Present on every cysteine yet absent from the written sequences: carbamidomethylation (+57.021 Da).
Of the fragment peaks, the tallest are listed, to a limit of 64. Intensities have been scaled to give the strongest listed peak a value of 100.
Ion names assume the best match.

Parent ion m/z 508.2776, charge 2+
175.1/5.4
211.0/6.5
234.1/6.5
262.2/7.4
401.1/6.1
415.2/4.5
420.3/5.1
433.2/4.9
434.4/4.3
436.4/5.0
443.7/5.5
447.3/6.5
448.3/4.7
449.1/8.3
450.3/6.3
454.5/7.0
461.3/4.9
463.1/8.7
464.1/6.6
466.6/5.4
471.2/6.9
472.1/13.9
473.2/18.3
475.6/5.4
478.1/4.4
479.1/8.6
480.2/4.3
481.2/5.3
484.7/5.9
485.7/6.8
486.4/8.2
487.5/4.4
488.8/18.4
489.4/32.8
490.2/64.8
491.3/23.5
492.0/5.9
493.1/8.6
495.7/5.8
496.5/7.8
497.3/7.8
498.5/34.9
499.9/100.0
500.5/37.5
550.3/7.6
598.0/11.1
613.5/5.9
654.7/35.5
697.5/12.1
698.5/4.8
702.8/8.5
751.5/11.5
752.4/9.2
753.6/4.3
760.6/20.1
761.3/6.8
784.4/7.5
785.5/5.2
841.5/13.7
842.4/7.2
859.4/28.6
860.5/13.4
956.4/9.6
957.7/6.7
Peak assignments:
y1 +R 175.1
y5 613.5
y6 +F 760.6
y7 +V 859.4
b4 550.3
b5 +F 697.5
b6 +S 784.4
b7 +G 841.5
b5 13C 698.5
y7 13C 860.5
Match: RVFFFSGR, 0.99
PTMs: none | Chemical formula: C49H70N14O10 | Precursor error: +0.7 ppm | Explained intensity: 15% | Bonds covered: 7 of 7 | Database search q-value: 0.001 | Protein: Matrix metalloproteinase-9 (Mmp9, P41245) | Residues: 596-603

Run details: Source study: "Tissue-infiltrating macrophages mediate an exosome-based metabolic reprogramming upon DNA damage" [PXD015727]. Origin (species): Mus musculus. Conditions of this sample: run type: fraction series; material: bone marrow-derived macrophage conditioned medium; medium: serum-free medium; time: 24 hours culture; extract: SDS-PAGE gel slices, in-gel trypsin digest. The proteins had been digested by trypsin. Acquired on LTQ Orbitrap. Fragment masses are of low resolution, good to about 0.5 m/z.